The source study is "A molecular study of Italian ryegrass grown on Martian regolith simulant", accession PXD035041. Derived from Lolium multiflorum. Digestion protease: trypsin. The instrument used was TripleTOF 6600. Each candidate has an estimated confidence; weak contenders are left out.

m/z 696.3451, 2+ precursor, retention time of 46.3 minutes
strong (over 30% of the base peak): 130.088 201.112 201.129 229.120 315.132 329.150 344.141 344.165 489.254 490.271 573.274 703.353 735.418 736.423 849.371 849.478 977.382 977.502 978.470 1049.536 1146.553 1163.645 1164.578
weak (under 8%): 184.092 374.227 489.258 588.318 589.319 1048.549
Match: DIDAQNFVDNLK
ID confidence: almost certain, 99%
PTMs: none
Elemental formula: C60H94N16O22
Monoisotopic mass: 1390.6729 Da
Precursor error: +2.0 ppm
Explained intensity: 52%
Backbone bonds with an ion: 8 of 11
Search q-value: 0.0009
Source protein: 23 kDa jasmonate-induced protein-like (QYE76_004062, A0AAD8VZU5)
Protein positions: 44-55
Measured neutral mass: 1390.676 Da
Stretches of unproven order: D1-I2, N10-K12
Annotated peaks:
* 130.088 = y(1)-NH3
* 201.129 = a(2)
* 229.120 = b(2)
* 315.132 = int(DAQ)
* 329.150 = int(VDN)
* 344.141 = b(3)
* 374.227 = y(3)
* 489.258 = y(4)
* 573.274 = y(10)-H2O^2
* 588.318 = y(5)
* 735.418 = y(6)
* 849.478 = y(7)
* 977.502 = y(8)
* 1048.549 = y(9)
* 1146.553 = y(10)-NH3